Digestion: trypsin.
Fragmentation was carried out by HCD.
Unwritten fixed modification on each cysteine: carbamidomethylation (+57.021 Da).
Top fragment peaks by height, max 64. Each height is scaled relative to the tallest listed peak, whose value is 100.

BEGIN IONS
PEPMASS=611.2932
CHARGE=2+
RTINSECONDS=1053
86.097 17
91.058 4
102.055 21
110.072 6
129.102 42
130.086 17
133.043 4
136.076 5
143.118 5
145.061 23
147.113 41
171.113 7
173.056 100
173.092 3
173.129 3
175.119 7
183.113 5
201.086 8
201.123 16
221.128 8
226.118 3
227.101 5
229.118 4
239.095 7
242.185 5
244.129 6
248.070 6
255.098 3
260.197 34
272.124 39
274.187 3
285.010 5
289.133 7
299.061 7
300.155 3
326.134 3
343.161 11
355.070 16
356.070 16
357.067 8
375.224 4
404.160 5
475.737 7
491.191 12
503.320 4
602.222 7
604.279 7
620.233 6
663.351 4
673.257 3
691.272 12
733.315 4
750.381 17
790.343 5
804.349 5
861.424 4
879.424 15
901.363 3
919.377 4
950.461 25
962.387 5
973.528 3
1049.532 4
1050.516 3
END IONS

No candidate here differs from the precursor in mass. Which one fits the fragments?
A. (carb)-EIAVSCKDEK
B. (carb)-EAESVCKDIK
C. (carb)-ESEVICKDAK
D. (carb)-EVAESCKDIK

Answer D: (carb)-EVAESCKDIK. How many b and y ions does each candidate match? 3 for A, 8 for B, 3 for C and 14 for D.

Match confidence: 99%
Peak assignments: [(147.113, "y1"), (260.197, "y2"), (375.224, "y3"), (503.320, "y4"), (663.351, "y5"), (750.381, "y6"), (879.424, "y7"), (950.461, "y8"), (475.737, "y8 2+"), (1049.532, "y9"), (173.056, "b1"), (272.124, "b2"), (343.161, "b3"), (962.387, "b8"), (129.102, "y1-H2O"), (130.086, "y1-NH3"), (242.185, "y2-H2O"), (145.061, "a1"), (244.129, "a2"), (143.118, "int VA-CO"), (171.113, "int VA"), (173.092, "int AE-CO"), (201.086, "int AE"), (201.123, "int DI-CO"), (229.118, "int DI"), (248.070, "int SC"), (289.133, "int CK"), (300.155, "int VAE"), (404.160, "int CKD"), (491.191, "int SCKD"), (86.097, "L/I immonium"), (102.055, "E immonium"), (133.043, "C(cam) immonium")]